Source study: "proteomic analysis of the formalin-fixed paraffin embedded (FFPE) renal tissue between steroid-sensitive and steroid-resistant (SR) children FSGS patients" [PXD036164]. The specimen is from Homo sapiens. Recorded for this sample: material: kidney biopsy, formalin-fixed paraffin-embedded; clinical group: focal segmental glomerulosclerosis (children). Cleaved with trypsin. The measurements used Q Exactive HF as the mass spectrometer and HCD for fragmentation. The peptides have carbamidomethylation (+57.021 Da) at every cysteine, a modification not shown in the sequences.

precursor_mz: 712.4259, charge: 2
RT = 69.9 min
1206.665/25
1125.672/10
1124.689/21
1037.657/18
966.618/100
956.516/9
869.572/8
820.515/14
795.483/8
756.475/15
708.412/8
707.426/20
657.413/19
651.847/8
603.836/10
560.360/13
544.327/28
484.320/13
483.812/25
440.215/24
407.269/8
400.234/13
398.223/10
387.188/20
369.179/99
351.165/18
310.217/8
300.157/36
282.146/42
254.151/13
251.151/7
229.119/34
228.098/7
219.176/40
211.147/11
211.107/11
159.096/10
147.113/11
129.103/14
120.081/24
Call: [Formyl]-LSASAPLVIHFLK
Estimated confidence: 0.90
PTMs: formylation on the N-terminus
Share of listed intensity explained: 74%
Protein match: Cadherin-16 (CDH16, O75309)
Organism: Homo sapiens
Observed mass: 1422.837 Da
Order taken from the database: L1-S2, F11-L12
Marked peaks: {"F immonium": 120.081, "y1-H2O": 129.103, "y1": 147.113, "b2-H2O": 211.107, "int(PL)": 211.147, "b2": 229.119, "int(IH)": 251.151, "b3-H2O": 282.146, "b3": 300.157, "b4-H2O": 369.179, "b4": 387.188, "int(IHF)": 398.223, "y3": 407.269, "b5-H2O": 440.215, "y8++": 483.812, "y4": 544.327, "int(PLVIH)": 560.360, "y5": 657.413, "int(PLVIHF)": 707.426, "y6": 756.475, "y7": 869.572, "y8": 966.618, "y9": 1037.657, "y10": 1124.689}